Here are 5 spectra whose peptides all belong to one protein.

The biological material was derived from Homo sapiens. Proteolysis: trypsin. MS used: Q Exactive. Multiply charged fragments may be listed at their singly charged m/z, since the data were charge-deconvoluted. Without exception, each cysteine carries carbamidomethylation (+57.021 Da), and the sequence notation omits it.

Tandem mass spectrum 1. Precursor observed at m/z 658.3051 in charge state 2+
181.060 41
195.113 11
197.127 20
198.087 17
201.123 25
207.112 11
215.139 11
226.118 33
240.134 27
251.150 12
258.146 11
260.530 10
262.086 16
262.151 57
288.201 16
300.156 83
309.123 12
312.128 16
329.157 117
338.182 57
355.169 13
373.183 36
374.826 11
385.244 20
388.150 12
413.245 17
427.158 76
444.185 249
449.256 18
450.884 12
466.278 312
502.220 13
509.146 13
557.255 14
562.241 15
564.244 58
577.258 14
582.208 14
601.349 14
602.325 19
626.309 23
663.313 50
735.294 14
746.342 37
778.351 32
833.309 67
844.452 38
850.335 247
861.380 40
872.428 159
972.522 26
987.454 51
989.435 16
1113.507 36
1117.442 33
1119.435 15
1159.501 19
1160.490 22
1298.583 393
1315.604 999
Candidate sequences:
1) RGDDSFGDKYR (very strong, 99%)
Assignments:
  312.128 b3-NH3
  329.157 b3
  338.182 y2
  427.158 b4-NH3
  444.185 b4
  449.256 y3-NH3
  466.278 y3
  562.241 b10-H2O^2+
  833.309 b8-NH3
  850.335 b8
  872.428 y7
  987.454 y8
  1159.501 y10
  1315.604 p

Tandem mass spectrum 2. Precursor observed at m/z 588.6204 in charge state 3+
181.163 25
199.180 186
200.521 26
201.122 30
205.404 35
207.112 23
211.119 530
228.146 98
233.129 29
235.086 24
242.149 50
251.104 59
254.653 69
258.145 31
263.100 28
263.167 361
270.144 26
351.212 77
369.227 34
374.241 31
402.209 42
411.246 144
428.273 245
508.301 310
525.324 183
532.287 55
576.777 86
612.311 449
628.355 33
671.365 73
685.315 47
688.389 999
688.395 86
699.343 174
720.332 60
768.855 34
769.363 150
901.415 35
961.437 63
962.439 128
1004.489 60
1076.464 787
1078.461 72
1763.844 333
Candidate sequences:
1) ARPATDSFDDYPPRR (very strong, 99%)
Assignments:
  211.119 b2-NH3
  228.146 b2
  254.653 y4-NH3^2+
  263.100 int(FD)
  263.167 y4^2+
  270.144 int(PAT)
  351.212 int(PPR)
  402.209 y6^2+
  411.246 y3-NH3
  428.273 y3
  508.301 y4-NH3
  525.324 y4
  576.777 y9^2+
  612.311 b6
  671.365 y5-NH3
  688.389 y5
  699.343 b7
  720.332 y12^2+
  768.855 y13^2+
  901.415 y7-NH3
  961.437 b9
  1076.464 b10
  1763.844 p

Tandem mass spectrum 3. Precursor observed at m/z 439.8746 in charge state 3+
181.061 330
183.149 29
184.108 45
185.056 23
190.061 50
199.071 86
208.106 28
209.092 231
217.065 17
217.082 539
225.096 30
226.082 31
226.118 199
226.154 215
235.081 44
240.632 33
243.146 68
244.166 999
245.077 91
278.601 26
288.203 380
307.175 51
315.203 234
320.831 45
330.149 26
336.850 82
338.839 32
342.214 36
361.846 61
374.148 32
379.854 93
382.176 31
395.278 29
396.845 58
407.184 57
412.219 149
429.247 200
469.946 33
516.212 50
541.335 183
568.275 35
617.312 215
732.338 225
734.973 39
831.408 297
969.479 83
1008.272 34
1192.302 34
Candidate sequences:
1) DENKVDGMNAPK (very strong, 99%)
Assignments:
  217.082 a2
  226.154 y2-H2O
  243.146 int(NK)
  244.166 y2
  245.077 b2
  315.203 y3
  342.214 int(NKV)
  374.148 int(GMNA)
  412.219 y4-NH3
  429.247 y4
  568.275 b5-H2O
  617.312 y6
  732.338 y7
  831.408 y8

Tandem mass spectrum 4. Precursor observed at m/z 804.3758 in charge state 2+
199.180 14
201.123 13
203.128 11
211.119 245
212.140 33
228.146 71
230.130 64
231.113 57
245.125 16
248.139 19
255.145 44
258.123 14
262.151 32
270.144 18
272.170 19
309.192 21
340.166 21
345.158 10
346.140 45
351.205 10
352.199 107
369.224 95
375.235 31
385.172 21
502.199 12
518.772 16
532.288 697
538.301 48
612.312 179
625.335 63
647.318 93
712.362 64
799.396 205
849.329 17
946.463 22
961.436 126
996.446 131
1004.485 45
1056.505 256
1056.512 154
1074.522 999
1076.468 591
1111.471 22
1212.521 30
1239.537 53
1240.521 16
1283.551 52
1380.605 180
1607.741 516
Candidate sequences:
1) ARPATDSFDDYPPR (very strong, 99%)
Assignments:
  211.119 b2-NH3
  228.146 b2
  255.145 y2-NH3
  270.144 int(PAT)
  272.170 y2
  352.199 y3-NH3
  369.224 y3
  385.172 int(PATD)
  532.288 y4
  612.312 b6
  647.318 y5
  961.436 b9
  996.446 y8
  1076.468 b10
  1111.471 y9
  1212.521 y10
  1239.537 b11
  1283.551 y11
  1380.605 y12
  1607.741 p

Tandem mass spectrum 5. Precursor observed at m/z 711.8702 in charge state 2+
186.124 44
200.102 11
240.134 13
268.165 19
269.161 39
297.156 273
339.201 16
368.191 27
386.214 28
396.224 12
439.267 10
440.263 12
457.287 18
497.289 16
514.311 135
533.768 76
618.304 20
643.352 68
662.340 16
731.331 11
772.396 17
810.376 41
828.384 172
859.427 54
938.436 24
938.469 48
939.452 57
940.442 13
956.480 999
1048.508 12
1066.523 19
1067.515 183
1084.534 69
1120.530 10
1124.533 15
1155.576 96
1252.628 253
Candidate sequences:
1) VAPAQPSEEGPGRK (very strong, 99%)
Assignments:
  200.102 int(AQ)
  240.134 int(APA)
  268.165 b3
  297.156 int(PAQ)
  339.201 b4
  368.191 int(APAQ)
  440.263 y4-NH3
  457.287 y4
  514.311 y5
  533.768 y10-H2O^2+
  618.304 y12-NH3^2+
  643.352 y6
  662.340 y13^2+
  772.396 y7
  859.427 y8
  938.469 y9-H2O
  939.452 y9-NH3
  956.480 y9
  1066.523 y10-H2O
  1067.515 y10-NH3
  1084.534 y10
  1120.530 b12
  1155.576 y11
  1252.628 y12

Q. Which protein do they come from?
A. Eukaryotic translation initiation factor 4B (EIF4B, P23588).

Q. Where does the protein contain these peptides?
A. ARPATDSFDDYPPR (201-214), ARPATDSFDDYPPRR (201-215), RGDDSFGDKYR (215-225), VAPAQPSEEGPGRK (512-525), DENKVDGMNAPK (526-537).

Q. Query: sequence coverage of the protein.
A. 51 out of 611 residues (8%).